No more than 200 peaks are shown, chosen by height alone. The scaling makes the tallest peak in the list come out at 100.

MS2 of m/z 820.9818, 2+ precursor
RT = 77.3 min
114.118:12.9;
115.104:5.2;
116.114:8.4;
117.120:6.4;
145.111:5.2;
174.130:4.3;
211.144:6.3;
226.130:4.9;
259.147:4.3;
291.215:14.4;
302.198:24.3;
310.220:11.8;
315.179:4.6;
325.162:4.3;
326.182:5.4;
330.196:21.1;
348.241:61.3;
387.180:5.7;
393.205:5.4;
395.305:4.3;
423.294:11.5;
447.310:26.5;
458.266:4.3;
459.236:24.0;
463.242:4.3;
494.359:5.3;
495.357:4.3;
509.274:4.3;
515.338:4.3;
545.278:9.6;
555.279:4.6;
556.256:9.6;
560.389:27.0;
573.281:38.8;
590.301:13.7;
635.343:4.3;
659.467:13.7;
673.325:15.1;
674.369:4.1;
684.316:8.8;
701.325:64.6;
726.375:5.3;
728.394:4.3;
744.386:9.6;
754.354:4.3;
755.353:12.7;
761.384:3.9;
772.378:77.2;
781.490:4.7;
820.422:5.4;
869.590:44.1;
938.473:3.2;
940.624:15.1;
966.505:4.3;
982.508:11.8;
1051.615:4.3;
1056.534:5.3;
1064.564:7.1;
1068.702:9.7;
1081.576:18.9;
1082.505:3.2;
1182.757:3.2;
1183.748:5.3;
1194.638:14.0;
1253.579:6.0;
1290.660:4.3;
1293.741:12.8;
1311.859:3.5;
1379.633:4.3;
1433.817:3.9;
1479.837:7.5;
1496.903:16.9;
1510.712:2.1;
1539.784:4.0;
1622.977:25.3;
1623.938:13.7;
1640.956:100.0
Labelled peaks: 114.118 = tag reporter, 115.104 = tag reporter, 116.114 = tag reporter, 117.120 = tag reporter, 145.111 = tag ion, 211.144 = int. PI, 291.215 = y1, 302.198 = a3, 330.196 = b3, 348.241 = y2, 447.310 = y3, 459.236 = b4, 555.279 = b5-18, 556.256 = b5-17, 560.389 = y4, 573.281 = b5, 659.467 = y5, 684.316 = b6-17, 701.325 = b6, 744.386 = a7, 754.354 = b7-18, 755.353 = b7-17, 772.378 = b7, 869.590 = y7, 940.624 = y8, 982.508 = b9, 1064.564 = b10-17, 1068.702 = y9, 1081.576 = b10, 1182.757 = y10, 1194.638 = b11, 1293.741 = b12
Potential peptides:
1) [+144.1021]-GGAENQAPIVLVGK[+144.1021] | 99%
PTMs: an iTRAQ 4-plex tag on the N-terminus and an iTRAQ 4-plex tag on K14; Error: -0.6 ppm; Matched intensity: 62%; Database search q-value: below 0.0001; Taxon: Acidithiobacillus ferrooxidans; Residues whose order the peaks leave open: G1-A3, P8-I9

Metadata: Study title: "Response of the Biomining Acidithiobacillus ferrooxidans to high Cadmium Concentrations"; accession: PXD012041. The sample was prepared from Acidithiobacillus ferrooxidans ATCC 53993. Conditions of this sample: strain: ATCC 53993; material: cells; itraq mix: control (114), adapted to 100 mM CdSO4 (115), 60 min shock in 75 mM CdSO4 (116). Digest: trypsin. The spectra were recorded on TripleTOF 5600.